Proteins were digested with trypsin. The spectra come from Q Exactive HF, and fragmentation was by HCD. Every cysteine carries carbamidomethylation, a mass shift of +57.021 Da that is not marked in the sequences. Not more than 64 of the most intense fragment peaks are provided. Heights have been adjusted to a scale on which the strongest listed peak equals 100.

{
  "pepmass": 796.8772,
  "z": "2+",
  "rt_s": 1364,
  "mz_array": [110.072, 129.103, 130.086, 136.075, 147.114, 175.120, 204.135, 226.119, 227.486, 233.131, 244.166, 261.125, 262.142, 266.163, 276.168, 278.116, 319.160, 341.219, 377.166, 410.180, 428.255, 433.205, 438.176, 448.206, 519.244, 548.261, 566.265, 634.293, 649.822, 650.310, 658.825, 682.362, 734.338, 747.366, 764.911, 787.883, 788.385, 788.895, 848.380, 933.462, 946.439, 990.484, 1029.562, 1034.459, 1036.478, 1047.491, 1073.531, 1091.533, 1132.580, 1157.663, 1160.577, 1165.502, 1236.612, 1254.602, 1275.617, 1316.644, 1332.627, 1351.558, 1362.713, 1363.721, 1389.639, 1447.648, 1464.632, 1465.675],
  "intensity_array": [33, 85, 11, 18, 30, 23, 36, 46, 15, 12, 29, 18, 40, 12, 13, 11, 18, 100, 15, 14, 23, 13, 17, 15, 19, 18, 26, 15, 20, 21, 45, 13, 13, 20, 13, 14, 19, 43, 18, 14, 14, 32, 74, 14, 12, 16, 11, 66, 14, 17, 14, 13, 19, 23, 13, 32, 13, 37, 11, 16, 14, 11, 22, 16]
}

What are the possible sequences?
KLGEMWNNTAADDK 99%

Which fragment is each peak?
y1-H2O (129.103), y1-NH3 (130.086), y1 (147.114), y2 (262.142), y3 (377.166), b4 (428.255), y4 (448.206), y5 (519.244), y7 (734.338), y8 (848.380), y9 (1034.459), y10 (1165.502), y12 (1351.558)

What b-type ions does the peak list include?
b4.